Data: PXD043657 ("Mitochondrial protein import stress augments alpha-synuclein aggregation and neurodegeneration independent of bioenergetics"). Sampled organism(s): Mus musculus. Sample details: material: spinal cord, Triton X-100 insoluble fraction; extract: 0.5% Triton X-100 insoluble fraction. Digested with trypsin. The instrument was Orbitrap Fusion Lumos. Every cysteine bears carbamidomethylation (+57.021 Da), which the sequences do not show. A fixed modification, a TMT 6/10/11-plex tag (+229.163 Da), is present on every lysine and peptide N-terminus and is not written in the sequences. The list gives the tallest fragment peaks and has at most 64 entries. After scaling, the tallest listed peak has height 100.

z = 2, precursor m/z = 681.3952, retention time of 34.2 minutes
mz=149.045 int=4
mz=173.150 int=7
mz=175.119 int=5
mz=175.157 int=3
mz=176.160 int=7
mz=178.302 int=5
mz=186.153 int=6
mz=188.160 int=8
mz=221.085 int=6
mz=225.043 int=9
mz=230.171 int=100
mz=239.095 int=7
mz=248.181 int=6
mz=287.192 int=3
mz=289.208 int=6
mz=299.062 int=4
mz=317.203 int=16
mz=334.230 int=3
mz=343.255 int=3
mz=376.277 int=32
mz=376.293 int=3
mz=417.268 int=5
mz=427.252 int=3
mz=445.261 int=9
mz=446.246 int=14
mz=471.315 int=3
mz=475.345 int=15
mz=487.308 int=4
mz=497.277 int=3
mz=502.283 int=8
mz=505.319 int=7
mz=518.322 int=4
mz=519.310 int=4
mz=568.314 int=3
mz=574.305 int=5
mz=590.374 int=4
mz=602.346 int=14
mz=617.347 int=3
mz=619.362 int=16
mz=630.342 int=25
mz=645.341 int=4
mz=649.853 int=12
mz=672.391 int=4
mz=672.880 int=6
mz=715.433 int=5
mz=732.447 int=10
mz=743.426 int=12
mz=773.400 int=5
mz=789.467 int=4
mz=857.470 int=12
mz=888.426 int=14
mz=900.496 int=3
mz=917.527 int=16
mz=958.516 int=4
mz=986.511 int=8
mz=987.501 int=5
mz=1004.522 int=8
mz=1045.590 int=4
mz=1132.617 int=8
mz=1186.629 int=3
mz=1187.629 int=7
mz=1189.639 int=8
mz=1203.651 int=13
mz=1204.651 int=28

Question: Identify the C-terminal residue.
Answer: K (lysine).

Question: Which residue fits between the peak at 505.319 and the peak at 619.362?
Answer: The gap is 114.043, which matches asparagine (N), residue mass 114.043.

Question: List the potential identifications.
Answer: SQGQLNEK
Estimated probability: 99%
Could also be: none

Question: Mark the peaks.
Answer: cleaved tag (230.171); a1 (289.208); b1 (317.203); y1 (376.277); a2 (417.268); b2-H2O (427.252); b2 (445.261); y2-H2O (487.308); b3 (502.283); y2 (505.319); a4 (602.346); y3 (619.362); b4 (630.342); parent-H2O^2+ (672.391); parent-NH3^2+ (672.880); a5 (715.433); y4 (732.447); b5 (743.426); b6 (857.470); y6-NH3 (900.496); y6 (917.527); a7 (958.516); b7 (986.511); y7 (1045.590)

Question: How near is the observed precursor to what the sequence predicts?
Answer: Computed m/z 681.3931, giving +3.1 ppm error.